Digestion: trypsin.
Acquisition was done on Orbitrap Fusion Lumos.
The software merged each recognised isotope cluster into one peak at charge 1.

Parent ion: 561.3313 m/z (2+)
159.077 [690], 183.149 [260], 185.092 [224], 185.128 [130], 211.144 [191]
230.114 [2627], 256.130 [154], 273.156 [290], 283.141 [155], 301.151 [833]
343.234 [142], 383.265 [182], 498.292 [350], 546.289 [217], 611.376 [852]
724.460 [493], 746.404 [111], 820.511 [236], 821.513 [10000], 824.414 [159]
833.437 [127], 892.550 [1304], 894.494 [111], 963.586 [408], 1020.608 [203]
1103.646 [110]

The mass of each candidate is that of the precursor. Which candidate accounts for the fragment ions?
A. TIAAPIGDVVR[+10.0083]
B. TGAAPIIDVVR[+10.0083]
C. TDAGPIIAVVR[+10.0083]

TGAAPIIDVVR[+10.0083], choice B.

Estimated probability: 0.99
Peak labels: 185.13: y1+, 383.27: y3+, 498.29: y4+, 611.38: y5+, 724.46: y6+, 821.51: y7+, 892.55: y8+, 963.59: y9+, 1020.61: y10+, 159.08: b2+, 230.11: b3+, 301.15: b4+, 283.14: b4-H2O+, 273.16: a4+, 183.15: int(PI-CO), 211.14: int(PI)